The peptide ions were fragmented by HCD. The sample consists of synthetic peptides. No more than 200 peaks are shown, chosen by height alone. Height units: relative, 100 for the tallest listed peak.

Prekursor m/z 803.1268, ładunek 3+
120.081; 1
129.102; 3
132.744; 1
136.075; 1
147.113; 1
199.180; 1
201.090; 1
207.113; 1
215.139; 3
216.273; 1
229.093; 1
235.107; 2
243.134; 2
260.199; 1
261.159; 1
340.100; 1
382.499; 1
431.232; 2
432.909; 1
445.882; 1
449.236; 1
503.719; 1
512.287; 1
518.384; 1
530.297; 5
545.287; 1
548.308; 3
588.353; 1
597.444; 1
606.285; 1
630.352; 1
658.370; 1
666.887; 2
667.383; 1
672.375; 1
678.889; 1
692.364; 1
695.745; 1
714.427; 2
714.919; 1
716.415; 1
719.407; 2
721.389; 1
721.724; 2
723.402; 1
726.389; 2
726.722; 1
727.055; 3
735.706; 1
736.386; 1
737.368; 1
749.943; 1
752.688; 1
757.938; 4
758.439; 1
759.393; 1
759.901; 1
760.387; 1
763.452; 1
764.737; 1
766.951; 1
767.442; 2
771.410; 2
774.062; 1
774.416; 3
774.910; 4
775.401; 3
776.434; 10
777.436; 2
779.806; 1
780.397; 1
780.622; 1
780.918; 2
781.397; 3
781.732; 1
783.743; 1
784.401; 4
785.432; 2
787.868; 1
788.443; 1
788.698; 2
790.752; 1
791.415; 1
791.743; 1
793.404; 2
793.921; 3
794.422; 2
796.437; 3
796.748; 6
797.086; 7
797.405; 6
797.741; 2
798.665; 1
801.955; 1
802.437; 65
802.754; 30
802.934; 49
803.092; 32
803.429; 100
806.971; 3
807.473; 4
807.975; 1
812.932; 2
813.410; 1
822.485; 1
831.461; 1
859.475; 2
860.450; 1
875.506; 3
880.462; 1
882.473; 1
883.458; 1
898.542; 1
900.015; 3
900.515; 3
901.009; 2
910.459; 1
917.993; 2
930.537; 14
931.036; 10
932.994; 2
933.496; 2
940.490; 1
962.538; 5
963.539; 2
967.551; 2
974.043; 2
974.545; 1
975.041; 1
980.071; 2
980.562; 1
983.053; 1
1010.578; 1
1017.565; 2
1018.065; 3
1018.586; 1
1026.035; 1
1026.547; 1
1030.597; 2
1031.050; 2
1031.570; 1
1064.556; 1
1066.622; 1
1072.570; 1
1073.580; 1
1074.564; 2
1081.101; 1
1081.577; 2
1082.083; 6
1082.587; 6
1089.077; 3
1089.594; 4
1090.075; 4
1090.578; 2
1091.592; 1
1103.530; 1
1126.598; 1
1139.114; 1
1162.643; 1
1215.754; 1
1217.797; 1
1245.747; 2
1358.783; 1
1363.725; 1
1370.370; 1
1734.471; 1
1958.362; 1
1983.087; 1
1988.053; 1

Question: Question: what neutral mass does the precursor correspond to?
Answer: Result 2406.359 Da; calc: (m/z − 1.00728) × 3.

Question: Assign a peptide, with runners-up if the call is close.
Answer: SFLTVPYKLPVSLSVGSC[Carbamidomethyl]VIIK
Assignment confidence: 99%

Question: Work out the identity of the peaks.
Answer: imm F 120.081, y1-H2O 129.102, imm Y 136.075, y1 147.113, a2 207.113, b2 235.107, y2 260.199, b4-H2O 431.232, b4 449.236, b5-H2O 530.297, b5 548.308, b12-NH3 2+ 658.370, b12 2+ 666.887, b12 2+ isotope 667.383, b13-H2O 2+ 714.427, b13-NH3 2+ 714.919, y6 719.407, b14-H2O 2+ 757.938, b14-H2O 2+ isotope 758.439, y7-NH3 759.393, b14 2+ 766.951, y7 776.434, y7 isotope 777.436, b15-H2O 2+ 807.473, b15-H2O 2+ isotope 807.975, y8 875.506, y17 2+ 930.537, y17 2+ isotope 931.036, y9 962.538, y9 isotope 963.539, y18 2+ 980.071, b19 2+ 1018.065, y19 2+ 1030.597, y11 1162.643, b11 1245.747, y13 1358.783